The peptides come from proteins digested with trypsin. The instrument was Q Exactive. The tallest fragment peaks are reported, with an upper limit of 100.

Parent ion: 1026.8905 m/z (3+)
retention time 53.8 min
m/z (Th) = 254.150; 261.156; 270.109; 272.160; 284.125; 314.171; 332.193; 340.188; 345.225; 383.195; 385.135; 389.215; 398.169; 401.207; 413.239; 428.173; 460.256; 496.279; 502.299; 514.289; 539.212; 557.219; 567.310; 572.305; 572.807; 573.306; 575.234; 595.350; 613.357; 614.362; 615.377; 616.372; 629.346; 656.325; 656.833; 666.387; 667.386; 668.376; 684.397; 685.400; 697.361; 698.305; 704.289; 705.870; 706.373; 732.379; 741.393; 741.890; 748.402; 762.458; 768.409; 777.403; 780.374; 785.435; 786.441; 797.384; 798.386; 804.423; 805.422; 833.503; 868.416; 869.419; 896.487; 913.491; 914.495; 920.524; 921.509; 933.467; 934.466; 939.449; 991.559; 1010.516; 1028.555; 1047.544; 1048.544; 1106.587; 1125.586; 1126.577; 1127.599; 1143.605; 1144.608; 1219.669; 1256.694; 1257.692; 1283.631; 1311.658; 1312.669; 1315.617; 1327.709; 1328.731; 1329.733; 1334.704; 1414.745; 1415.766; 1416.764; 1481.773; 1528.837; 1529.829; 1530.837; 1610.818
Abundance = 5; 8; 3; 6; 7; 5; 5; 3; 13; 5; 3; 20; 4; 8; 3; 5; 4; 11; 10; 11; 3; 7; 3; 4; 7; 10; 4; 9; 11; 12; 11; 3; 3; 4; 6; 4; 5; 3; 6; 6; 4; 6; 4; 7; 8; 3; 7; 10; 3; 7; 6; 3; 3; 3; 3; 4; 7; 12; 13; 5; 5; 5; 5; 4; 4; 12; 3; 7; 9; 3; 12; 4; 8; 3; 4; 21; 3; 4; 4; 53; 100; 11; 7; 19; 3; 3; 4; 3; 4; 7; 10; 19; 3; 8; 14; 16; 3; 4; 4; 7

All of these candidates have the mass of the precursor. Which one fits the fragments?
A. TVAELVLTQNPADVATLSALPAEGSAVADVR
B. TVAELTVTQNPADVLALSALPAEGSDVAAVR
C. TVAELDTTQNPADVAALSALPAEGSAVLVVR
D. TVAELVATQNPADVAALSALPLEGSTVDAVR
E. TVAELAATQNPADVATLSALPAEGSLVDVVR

Pick D, TVAELVATQNPADVAALSALPLEGSTVDAVR.

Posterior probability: 85%
Alternative assignments: TVAELVATQNPADVAALSALPLDGTTVDAVR 10%
Peak identities (top candidate): 345.23 y3, 460.26 y4, 804.42 y8, 933.47 y9, 1143.61 y11, 572.31 y11^2, 1256.69 y12, 1327.71 y13, 1414.75 y14, 272.16 b3, 401.21 b4, 514.29 b5, 613.36 b6, 684.40 b7, 785.44 b8, 913.49 b9, 1028.56 y10-H2O, 1125.59 y11-H2O, 1126.58 y11-NH3, 254.15 b3-H2O, 383.20 b4-H2O, 496.28 b5-H2O, 595.35 b6-H2O, 666.39 b7-H2O, 896.49 b9-NH3, 1010.52 b10-NH3, 1106.59 b11-H2O, 284.13 PAD internal, 314.17 AEL internal, 340.19 PLE internal, 398.17 NPAD internal, 413.24 VAEL internal, 786.44 b8 isotope, 805.42 y8 isotope, 914.50 b9 isotope